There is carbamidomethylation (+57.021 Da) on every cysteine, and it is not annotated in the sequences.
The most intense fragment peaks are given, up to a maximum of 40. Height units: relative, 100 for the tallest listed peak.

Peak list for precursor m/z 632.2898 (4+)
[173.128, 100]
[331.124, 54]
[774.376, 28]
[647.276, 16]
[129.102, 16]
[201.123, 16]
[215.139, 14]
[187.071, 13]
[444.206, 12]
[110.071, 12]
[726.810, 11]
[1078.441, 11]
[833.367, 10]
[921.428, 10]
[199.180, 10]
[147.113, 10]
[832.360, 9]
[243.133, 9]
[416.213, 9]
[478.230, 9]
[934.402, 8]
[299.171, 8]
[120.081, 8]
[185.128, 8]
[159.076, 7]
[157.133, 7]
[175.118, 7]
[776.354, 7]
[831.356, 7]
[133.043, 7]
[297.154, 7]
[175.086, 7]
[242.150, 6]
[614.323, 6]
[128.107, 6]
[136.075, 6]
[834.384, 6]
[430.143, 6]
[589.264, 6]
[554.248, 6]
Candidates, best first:
* TVDALQFHEEHGEVCPAQW(+15.99)EK, tentative
Observed mass: 2525.130 Da
Assignments: 147.11 -> y1 | 478.23 -> y3 | 774.38 -> y6 | 934.40 -> y7 | 201.12 -> b2 | 129.10 -> y1-18 | 589.26 -> y4-17 | 173.13 -> a2 | 297.15 -> internal PAQ | 110.07 -> immonium H | 120.08 -> immonium F | 133.04 -> immonium C(cam)

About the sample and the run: Protease for the digest: trypsin. Fragment spectra were generated by HCD and measured on Q Exactive.